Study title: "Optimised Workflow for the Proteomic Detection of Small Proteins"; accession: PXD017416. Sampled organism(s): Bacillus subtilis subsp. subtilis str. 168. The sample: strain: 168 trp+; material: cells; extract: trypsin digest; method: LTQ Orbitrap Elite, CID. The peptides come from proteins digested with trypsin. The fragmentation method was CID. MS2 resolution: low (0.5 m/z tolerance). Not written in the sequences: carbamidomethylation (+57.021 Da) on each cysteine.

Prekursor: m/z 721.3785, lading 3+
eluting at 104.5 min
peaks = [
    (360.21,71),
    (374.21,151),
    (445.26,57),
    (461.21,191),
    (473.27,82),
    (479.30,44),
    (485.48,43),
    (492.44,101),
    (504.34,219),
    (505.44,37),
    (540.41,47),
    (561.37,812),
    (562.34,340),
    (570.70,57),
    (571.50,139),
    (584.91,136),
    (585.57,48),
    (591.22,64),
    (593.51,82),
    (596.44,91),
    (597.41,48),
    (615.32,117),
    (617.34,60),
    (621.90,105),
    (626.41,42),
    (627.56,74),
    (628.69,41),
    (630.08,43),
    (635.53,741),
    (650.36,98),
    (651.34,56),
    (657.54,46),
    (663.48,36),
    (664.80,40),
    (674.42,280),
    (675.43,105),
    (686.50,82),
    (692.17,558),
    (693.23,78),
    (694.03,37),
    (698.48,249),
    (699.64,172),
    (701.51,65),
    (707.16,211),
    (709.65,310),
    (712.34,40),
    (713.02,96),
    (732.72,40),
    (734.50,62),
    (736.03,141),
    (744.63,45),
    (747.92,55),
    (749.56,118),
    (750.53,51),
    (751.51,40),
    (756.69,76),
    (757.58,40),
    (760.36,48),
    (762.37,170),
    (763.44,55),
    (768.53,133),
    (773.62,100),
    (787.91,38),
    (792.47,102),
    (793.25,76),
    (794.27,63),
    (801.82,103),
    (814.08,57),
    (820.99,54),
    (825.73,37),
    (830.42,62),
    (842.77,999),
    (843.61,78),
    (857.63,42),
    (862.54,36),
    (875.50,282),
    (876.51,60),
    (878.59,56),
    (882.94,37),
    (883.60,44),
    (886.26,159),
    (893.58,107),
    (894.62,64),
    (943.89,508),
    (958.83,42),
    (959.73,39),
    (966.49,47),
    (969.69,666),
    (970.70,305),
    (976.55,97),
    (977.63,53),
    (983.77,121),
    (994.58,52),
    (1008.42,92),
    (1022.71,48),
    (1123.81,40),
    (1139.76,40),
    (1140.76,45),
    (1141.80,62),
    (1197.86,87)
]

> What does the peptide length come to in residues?
21 amino acid residues.

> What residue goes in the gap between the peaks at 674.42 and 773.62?
With a residue mass of 99.07, valine (V) matches the gap of 99.20.

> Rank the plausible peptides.
EFDSPGFITGKPLVLGGSQGR
Est. probability: 99%

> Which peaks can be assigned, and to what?
y3 +QGR (360.21); y5 +GS (504.34); y6 +G (561.37); y7 +L (674.42); y8 +V (773.62); y10 +PL (983.77); y10++ (492.44); y12++ +GK (584.91); y13++ +T (635.53); y14++ +I (692.17); y17++ +PGF (842.77); y18++ +S (886.26); y19++ +D (943.89); b4 (479.30); b15++ (801.82); b3-H2O (374.21); b4-H2O (461.21); b6-H2O (615.32); b7-H2O (762.37); b8-H2O (875.50); b9-H2O (976.55); b13-H2O++ (686.50); b14-H2O++ (736.03); b15-H2O++ (792.47); y5 iso1 (505.44); y6 iso1 (562.34); y7 iso1 (675.43); b7-H2O iso1 (763.44); b8-H2O iso1 (876.51); b9-H2O iso1 (977.63)

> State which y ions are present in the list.
y3, y5, y6, y7, y8, y10, y12, y13, y14, y17, y18 and y19.

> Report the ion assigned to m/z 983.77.
That peak, m/z 983.77, is y10: the last 10 residues (PLVLGGSQGR), charge 1+.

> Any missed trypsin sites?
Missed cleavages: none.

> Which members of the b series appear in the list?
b4 and b15.